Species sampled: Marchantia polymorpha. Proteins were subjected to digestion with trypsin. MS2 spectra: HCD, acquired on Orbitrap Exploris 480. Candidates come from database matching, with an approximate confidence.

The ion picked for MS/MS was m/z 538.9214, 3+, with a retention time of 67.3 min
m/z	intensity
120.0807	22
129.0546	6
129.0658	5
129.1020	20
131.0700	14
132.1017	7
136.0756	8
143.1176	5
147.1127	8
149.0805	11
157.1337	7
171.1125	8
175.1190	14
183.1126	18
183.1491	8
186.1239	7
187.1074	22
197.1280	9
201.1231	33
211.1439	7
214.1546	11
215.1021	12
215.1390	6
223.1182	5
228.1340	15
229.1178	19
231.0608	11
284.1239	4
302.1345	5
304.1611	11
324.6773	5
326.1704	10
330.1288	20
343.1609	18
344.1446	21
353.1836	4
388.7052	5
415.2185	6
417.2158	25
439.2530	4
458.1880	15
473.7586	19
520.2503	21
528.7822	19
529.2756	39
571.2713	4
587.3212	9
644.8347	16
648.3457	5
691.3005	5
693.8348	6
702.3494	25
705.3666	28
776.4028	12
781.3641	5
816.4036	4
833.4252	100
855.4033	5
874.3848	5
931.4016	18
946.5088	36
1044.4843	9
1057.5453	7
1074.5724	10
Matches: {"LDDVQIGAGKFS(ph)ER": "very likely, 95%"}
Theoretical neutral mass: 1613.7451 Da
Cleavages seen: 7 of 13
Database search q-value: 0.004
Protein match: Uncharacterized protein (AXG93_3102s1480, A0A176W9S1)
Residues: 5-18
Protein's organism: Marchantia polymorpha
Neutral mass: 1613.742 Da
Order not shown by the fragments: L1-D2, V4-Q5, A8-S12
Ions assigned:
120.0807	22	immonium F
129.0546	6	?
129.0658	5	int. GA
129.1020	20	?
131.0700	14	?
132.1017	7	?
136.0756	8	?
143.1176	5	int. IG-CO
147.1127	8	?
149.0805	11	?
157.1337	7	?
171.1125	8	int. IG
175.1190	14	y1
183.1126	18	?
183.1491	8	?
186.1239	7	int. GK
187.1074	22	int. DV-CO
197.1280	9	?
201.1231	33	a2
211.1439	7	?
214.1546	11	?
215.1021	12	int. DV
215.1390	6	?
223.1182	5	?
228.1340	15	int. VQ
229.1178	19	b2
231.0608	11	int. DD
284.1239	4	?
302.1345	5	?
304.1611	11	y2
324.6773	5	y5-H3PO4^2
326.1704	10	?
330.1288	20	int. DDV
343.1609	18	int. DVQ
344.1446	21	b3
353.1836	4	y6-H3PO4^2
388.7052	5	y7-H3PO4^2
415.2185	6	?
417.2158	25	y8-H3PO4^2
439.2530	4	?
458.1880	15	int. DDVQ
473.7586	19	y9-H3PO4^2
520.2503	21	y4-H3PO4
528.7822	19	?
529.2756	39	?
571.2713	4	b5
587.3212	9	y11-H3PO4^2
644.8347	16	y12-H3PO4^2
648.3457	5	y5-H3PO4
691.3005	5	?
693.8348	6	?
702.3494	25	y13-H3PO4^2
705.3666	28	y6-H3PO4
776.4028	12	y7-H3PO4
781.3641	5	?
816.4036	4	?
833.4252	100	y8-H3PO4
855.4033	5	?
874.3848	5	y7
931.4016	18	y8
946.5088	36	y9-H3PO4
1044.4843	9	y9
1057.5453	7	?
1074.5724	10	y10-H3PO4